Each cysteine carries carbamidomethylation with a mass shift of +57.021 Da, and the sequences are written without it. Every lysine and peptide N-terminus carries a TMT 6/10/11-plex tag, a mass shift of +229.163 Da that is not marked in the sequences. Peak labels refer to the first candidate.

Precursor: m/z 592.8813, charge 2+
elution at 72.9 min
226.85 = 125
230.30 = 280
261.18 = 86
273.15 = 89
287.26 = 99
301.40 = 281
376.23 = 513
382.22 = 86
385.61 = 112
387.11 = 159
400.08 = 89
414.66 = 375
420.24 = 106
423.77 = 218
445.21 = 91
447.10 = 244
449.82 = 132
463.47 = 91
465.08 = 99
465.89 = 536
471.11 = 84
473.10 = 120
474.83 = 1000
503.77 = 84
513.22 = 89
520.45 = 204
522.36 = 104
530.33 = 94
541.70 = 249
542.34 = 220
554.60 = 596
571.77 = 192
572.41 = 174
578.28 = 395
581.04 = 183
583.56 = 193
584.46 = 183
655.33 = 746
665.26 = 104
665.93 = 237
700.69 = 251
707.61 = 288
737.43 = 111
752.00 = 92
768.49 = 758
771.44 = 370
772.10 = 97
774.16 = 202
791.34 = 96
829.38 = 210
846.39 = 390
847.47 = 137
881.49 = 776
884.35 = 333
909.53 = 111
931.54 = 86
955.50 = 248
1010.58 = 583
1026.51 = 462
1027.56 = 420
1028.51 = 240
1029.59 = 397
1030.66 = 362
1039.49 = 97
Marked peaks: 273.15 (a1), 400.08 (y3-17), 471.11 (b3), 513.22 (y4-17), 530.33 (y4), 542.34 (b4), 655.33 (b5), 768.49 (b6), 771.44 (y7), 881.49 (b7), 884.35 (y8), 1010.58 (b8)
Match: ALGALLLER
Estimated probability: 99%
Lower-ranked matches: -
Mods: only the fixed ones; Bond coverage: 8 of 8; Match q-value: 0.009; From protein: CDK5 regulatory subunit-associated protein 2 (Cdk5rap2, Q8K389); Measured neutral mass: 1183.748 Da; Residues the ladder does not order: none

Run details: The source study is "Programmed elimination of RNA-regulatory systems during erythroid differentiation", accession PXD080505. Organisms in this study: Homo sapiens and Mus musculus. Sample conditions: material: sorted blood reticulocytes; method: TMT multiplexed, SPS-MS3 with FAIMS; fraction: BPRP fraction 05. Protease for the digest: trypsin. Which fragmentation method? CID. Fragment tolerance: 0.5 m/z.